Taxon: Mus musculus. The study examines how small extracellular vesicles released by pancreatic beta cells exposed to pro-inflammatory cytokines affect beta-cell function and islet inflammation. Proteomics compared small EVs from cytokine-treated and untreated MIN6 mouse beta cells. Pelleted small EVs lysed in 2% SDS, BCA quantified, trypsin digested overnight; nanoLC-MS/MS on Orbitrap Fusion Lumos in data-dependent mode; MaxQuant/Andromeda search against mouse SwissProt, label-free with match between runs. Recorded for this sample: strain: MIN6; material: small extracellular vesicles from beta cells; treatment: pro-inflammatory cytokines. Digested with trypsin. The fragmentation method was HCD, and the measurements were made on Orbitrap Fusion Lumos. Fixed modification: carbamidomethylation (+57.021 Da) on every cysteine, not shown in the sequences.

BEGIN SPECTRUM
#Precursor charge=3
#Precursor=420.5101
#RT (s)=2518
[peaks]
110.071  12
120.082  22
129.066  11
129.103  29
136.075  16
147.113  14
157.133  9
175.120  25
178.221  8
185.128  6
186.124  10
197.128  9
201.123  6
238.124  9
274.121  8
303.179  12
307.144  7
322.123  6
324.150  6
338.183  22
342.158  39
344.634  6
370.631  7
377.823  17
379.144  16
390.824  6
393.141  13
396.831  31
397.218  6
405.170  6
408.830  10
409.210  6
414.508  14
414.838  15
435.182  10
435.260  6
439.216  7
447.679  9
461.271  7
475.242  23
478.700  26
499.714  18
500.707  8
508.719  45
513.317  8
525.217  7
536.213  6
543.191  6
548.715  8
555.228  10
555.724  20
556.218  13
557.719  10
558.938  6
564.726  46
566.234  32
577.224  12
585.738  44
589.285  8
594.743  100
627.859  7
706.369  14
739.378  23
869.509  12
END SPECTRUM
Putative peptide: AGDFLENHYR, carrying a calcium ion in place of two protons (+37.947 Da) at an undetermined site
Conf.: high
Protein's organism: Bos taurus
Peak labels: 175.120 [y1] | 338.183 [y2] | 475.242 [y3] | 238.124 [y3++] | 589.285 [y4] | 435.182 [y6++] | 508.719 [y7++] | 566.234 [y8++] | 377.823 [y8+++] | 594.743 [y9++] | 396.831 [y9+++] | 129.066 [b2] | 499.714 [y7-H2O++] | 557.719 [y8-NH3++] | 585.738 [y9-H2O++] | 414.508 [precursor-H2O+++] | 414.838 [precursor-NH3+++] | 110.071 [imm(H)] | 120.082 [imm(F)] | 136.075 [imm(Y)]